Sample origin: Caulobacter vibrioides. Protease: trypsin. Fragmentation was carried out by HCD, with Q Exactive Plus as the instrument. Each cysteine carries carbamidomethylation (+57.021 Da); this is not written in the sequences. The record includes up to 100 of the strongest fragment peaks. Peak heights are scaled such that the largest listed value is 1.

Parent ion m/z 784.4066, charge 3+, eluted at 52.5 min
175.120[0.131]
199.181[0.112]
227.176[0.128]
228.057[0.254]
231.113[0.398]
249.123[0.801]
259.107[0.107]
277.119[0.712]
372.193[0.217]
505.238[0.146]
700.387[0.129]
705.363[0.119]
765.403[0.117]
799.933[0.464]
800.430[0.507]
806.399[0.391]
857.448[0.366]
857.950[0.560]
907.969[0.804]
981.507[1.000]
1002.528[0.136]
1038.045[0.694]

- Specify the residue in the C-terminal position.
  That is arginine (R).

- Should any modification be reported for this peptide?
  None to report.

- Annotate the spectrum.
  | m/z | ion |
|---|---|
| 175.12 | y1 +R |
| 505.24 | y5 |
| 705.36 | y7 +SL |
| 806.40 | y8 +T |
| 1002.53 | y10 +PV |
| 700.39 | y13++ +LRQ |
| 799.93 | y15++ +AQ |
| 857.45 | y16++ +D |
| 907.97 | y17++ +T |
| 981.51 | y18++ +F |
| 1038.05 | y19++ +L |
| 277.12 | b2 +EF |
| 259.11 | b2-H2O |
| 372.19 | b3-H2O |
| 249.12 | a2 |
| 800.43 | y15++ iso1 |
| 857.95 | y16++ iso1 |

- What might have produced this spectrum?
  EFLFTDAQLRQPVTSLSGGER
Match confidence: 99%

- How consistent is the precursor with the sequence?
  Calculated m/z: 784.4045; error: +2.7 ppm.

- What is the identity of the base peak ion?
  The ion y18++ gives the peak at m/z 981.507; it corresponds to the last 18 residues (FTDAQLRQPVTSLSGGER), charge 2+.

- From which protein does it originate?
  ATP-binding protein Uup (uup, Q45978), residues 392 to 412.